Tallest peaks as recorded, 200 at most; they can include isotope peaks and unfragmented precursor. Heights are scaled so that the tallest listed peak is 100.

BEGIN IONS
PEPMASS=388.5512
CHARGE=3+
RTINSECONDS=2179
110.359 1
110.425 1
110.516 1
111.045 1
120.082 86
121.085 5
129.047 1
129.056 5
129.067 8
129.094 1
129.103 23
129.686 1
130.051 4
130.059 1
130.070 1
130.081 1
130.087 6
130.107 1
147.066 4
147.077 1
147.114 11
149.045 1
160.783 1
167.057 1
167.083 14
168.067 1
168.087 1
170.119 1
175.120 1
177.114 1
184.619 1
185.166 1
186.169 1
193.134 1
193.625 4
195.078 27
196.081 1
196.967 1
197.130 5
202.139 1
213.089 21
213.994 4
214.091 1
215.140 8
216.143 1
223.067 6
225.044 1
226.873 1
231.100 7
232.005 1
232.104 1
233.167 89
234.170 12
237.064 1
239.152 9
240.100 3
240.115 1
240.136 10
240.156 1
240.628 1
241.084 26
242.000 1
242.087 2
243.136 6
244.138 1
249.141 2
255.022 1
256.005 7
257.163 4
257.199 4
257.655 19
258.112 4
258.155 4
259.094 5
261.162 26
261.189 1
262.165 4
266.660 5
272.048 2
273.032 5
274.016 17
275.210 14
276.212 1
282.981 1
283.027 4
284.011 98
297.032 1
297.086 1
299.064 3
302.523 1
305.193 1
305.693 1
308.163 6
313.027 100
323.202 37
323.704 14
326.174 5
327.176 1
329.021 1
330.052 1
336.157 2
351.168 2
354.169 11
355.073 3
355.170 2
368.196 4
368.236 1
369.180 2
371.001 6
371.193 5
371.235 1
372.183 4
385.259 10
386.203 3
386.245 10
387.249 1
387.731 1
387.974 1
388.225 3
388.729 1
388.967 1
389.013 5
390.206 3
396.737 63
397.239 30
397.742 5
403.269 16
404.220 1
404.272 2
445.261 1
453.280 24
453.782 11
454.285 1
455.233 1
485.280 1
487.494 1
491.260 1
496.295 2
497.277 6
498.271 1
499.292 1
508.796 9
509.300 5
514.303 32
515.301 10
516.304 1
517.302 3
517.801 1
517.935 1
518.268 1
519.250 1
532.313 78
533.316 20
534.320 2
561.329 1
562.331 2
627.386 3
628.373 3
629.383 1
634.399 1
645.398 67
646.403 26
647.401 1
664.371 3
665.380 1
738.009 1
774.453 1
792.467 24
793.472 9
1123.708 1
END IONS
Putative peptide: EELFIEQKK
ID confidence: 0.99
Modifications: none
Theoretical neutral mass: 1162.6234 Da
Cleavages seen: 7 of 8
Protein match: U3 small nucleolar RNA-associated protein NOL7 (NOL7, Q9UMY1)
Taxon: Homo sapiens
Residues whose order the peaks leave open: none
Fragment matches:
mz,ion
233.167,internal LF-28
120.082,F immonium
532.313,y4
645.398,y5
396.737,y6^2
323.202,y5^2
514.303,y4-18
397.239,y6^2 isotope
261.162,internal LF
646.403,y5 isotope
241.084,b2-18
453.280,y7^2
792.467,y6
129.103,y1-18
533.316,y4 isotope
257.655,y4-18^2
403.269,y3
275.210,y2
323.704,y5^2 isotope
234.170,internal LF-28 isotope
147.114,y1
354.169,b3-18
453.782,y7^2 isotope
385.259,y3-18
386.245,y3-17
508.796,y8-18^2
793.472,y6 isotope
215.140,internal EL-28
231.100,a2
243.136,internal EL
130.087,y1-17
121.085,F immonium isotope
371.193,internal IEQ
397.742,y6^2 2nd isotope
509.300,y8-18^2 isotope
266.660,y4^2
259.094,b2
258.155,y4-18^2 isotope
257.163,internal QK
258.112,internal EQ
262.165,internal LF isotope
193.625,y3-17^2
372.183,b3
368.196,internal EQK-18
257.199,y2-18
386.203,internal EQK
240.100,internal EQ-18
628.373,y5-17
390.206,internal ELF
627.386,y5-18
242.087,b2-18 isotope
534.320,y4 2nd isotope
355.170,b3-18 isotope
404.272,y3 isotope
647.401,y5 2nd isotope
499.292,internal IEQK
454.285,y7^2 2nd isotope
244.138,internal EL isotope
518.268,internal FIEQ
276.212,y2 isotope
774.453,y6-18
387.249,y3-17 isotope
302.523,y7^3
519.250,b4
216.143,internal EL-28 isotope
232.104,a2 isotope
202.139,y3^2

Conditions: Species of origin: Homo sapiens. Digested with trypsin. The experiment used HCD for fragmentation.